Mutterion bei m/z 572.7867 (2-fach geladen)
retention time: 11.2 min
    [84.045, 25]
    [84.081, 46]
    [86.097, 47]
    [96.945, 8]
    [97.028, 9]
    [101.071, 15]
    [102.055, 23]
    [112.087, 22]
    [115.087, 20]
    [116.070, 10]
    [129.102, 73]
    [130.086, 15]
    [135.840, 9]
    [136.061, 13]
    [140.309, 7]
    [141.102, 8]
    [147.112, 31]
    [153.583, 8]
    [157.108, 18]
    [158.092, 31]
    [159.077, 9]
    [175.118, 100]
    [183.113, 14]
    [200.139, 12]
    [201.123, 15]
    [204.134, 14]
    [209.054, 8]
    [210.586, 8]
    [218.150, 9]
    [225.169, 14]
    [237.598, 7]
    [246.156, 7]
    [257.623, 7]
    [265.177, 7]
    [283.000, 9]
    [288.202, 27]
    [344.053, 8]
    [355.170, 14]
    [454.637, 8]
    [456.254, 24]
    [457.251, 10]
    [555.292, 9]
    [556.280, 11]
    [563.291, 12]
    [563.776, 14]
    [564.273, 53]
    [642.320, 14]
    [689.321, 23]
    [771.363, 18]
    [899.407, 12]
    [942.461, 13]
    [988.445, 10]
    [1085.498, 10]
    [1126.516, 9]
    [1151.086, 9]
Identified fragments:
ion	m/z
y1	175.118
y2	246.156
y6	689.321
b4	456.254
b6	642.320
b7	771.363
y1-H2O	157.108
y1-NH3	158.092
y5-H2O	556.280
p-H2O^2	563.776
p-NH3^2	564.273
imm E-H2O	84.045
imm L/I	86.097
imm Q	101.071
imm E	102.055
imm R-NH3	112.087
Proposed sequence: RLADDAEQAR
Estimated confidence: 0.99
PTMs: none
Calculated mass: 1143.5632 Da
Error: -3.8 ppm
Matched intensity: 45%
Backbone bonds with an ion: 5 of 9
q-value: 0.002
Taxon: Nitrospira moscoviensis
Precursor neutral mass: 1143.559 Da
Residues whose order the peaks leave open: R1-D4, D5-A6

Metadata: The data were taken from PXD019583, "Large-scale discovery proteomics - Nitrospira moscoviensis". Origin (species): Nitrospira moscoviensis. Sample conditions: run type: fraction series; strain: M-1; genome: NZ_CP011801.1; material: cells; medium: NOB mineral salts medium with nitrite; setting: membrane bioreactor, steady state; extract: soluble protein fraction, high pH reversed-phase fractionated; fraction: high pH fraction 1. Proteins were proteolysed with trypsin. The experiment used Q Exactive as its mass spectrometer.